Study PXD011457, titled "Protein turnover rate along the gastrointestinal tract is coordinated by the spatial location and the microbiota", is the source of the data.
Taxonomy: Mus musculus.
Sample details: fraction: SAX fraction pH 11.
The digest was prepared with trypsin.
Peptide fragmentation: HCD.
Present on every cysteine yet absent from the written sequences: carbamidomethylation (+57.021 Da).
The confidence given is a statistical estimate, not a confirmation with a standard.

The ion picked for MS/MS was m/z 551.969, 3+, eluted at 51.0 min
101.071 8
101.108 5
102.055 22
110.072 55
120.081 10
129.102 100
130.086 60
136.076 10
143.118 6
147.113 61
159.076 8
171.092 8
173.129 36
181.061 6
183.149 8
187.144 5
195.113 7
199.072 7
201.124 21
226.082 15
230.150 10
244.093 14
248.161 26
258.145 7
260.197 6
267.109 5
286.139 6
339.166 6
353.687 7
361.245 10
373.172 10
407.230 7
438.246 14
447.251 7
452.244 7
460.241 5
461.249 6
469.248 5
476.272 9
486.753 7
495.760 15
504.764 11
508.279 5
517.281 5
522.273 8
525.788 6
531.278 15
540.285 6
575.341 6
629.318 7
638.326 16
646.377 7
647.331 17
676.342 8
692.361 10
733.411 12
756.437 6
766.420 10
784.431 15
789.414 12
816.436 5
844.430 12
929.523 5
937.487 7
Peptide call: ENILRASHSAVDITK
Estimated confidence: firm
PTMs: none
Matched intensity: 66%
Bonds covered: 9 of 14
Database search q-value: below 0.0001
Measured neutral mass: 1652.885 Da
Peak annotations:
101.071 8 n/a
101.108 5 K immonium
102.055 22 a(1)
110.072 55 H immonium
120.081 10 n/a
129.102 100 y(1)-H2O
130.086 60 y(1)-NH3
136.076 10 n/a
143.118 6 n/a
147.113 61 y(1)
159.076 8 int AS
171.092 8 n/a
173.129 36 n/a
181.061 6 n/a
183.149 8 n/a
187.144 5 n/a
195.113 7 n/a
199.072 7 n/a
201.124 21 n/a
226.082 15 b(2)-H2O
230.150 10 y(2)-H2O
244.093 14 b(2)
248.161 26 y(2)
258.145 7 int SAV
260.197 6 n/a
267.109 5 n/a
286.139 6 int AVD
339.166 6 b(3)-H2O
353.687 7 n/a
361.245 10 y(3)
373.172 10 int SAVD
407.230 7 n/a
438.246 14 n/a
447.251 7 n/a
452.244 7 n/a
460.241 5 n/a
461.249 6 b(8)^2
469.248 5 n/a
476.272 9 y(4)
486.753 7 n/a
495.760 15 b(9)-H2O^2
504.764 11 b(9)^2
508.279 5 n/a
517.281 5 n/a
522.273 8 n/a
525.788 6 n/a
531.278 15 b(10)-H2O^2
540.285 6 b(10)^2
575.341 6 y(5)
629.318 7 n/a
638.326 16 b(12)-H2O^2
646.377 7 y(6)
647.331 17 b(12)^2
676.342 8 n/a
692.361 10 n/a
733.411 12 y(7)
756.437 6 a(7)
766.420 10 b(7)-H2O
784.431 15 b(7)
789.414 12 n/a
816.436 5 n/a
844.430 12 n/a
929.523 5 n/a
937.487 7 n/a